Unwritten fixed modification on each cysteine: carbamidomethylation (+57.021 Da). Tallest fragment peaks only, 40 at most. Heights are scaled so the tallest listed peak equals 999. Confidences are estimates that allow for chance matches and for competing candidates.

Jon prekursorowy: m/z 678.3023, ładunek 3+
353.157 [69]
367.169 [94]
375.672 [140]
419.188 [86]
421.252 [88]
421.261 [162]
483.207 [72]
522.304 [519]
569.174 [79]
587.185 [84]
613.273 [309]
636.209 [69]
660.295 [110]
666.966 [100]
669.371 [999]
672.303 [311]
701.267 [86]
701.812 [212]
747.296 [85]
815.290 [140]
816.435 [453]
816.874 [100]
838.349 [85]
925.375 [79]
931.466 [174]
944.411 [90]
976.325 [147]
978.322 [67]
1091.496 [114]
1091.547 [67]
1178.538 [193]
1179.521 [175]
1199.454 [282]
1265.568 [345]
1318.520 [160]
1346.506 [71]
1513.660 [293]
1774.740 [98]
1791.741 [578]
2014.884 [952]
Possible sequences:
* QLCTQHSSCDFFTFVR (99%)
Modifications: only the fixed ones | Molecular formula: C88H129N25O27S2 | Theoretical neutral mass: 2031.8931 Da | Precursor mass error: -4.0 ppm | Share of listed intensity explained: 69% | Bond coverage: 10 of 15 | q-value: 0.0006 | Protein: Plasma kallikrein-like (LOC116066932, A0A8C9Y1Z2) | Precursor neutral mass: 2031.885 Da
Peak annotations: {"y3+ +FVR": 421.252, "y4+ +T": 522.304, "y5+ +F": 669.371, "y6+ +F": 816.435, "y7+ +D": 931.466, "y8+ +C": 1091.496, "y9+ +S": 1178.538, "y10+ +S": 1265.568, "y11++ +H": 701.812, "y14+ +CTQ": 1791.741, "y12-NH3+": 1513.660, "y14-NH3+": 1774.740, "y15-NH3++": 944.411, "b5-H2O+": 613.273, "b6-H2O++": 375.672, "b7-NH3+": 838.349, "b7-H2O++": 419.188, "b8-NH3+": 925.375, "b10-H2O+": 1199.454, "b11-H2O+": 1346.506, "b12-H2O++": 747.296, "precursor-H2O+++": 672.303, "int QHS": 353.157, "int TQH": 367.169}

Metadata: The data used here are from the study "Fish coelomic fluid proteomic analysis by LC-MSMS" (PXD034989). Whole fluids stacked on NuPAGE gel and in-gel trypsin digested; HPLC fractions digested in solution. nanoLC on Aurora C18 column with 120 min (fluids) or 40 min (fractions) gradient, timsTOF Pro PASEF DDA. Digestion enzyme: trypsin. What were the spectra measured on? timsTOF Pro.